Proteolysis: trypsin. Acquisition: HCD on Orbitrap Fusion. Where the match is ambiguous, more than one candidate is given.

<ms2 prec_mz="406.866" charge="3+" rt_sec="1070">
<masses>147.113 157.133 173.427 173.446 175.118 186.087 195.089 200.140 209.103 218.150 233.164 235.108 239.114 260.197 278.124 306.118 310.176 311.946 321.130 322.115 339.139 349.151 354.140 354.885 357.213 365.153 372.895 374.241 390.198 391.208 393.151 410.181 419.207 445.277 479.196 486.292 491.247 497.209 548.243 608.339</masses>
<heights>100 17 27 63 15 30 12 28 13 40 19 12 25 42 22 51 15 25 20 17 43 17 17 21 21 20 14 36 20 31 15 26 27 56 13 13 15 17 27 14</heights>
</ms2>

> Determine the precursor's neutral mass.
From (m/z − 1.00728) × 3 we get 1217.576 Da.

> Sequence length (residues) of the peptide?
The peptide has 11 residues.

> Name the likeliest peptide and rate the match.
  SNHASNYANLK - 99%

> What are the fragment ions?
y1 at 147.113; y2 at 260.197; b3-H2O at 321.130; b3-NH3 at 322.115; b3 at 339.139; internal NYA at 349.151; y3-NH3 at 357.213; y3 at 374.241; b4-NH3 at 393.151; b4 at 410.181; y4 at 445.277; b5-H2O at 479.196; b5 at 497.209; y5 at 608.339

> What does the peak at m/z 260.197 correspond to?
m/z 260.197, ion y2, the last 2 residues (LK), charge 1+.

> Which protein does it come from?
Radical SAM superfamily lipoprotein (CD630_22270, Q186B3), residues 244 to 254.

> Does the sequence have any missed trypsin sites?
No.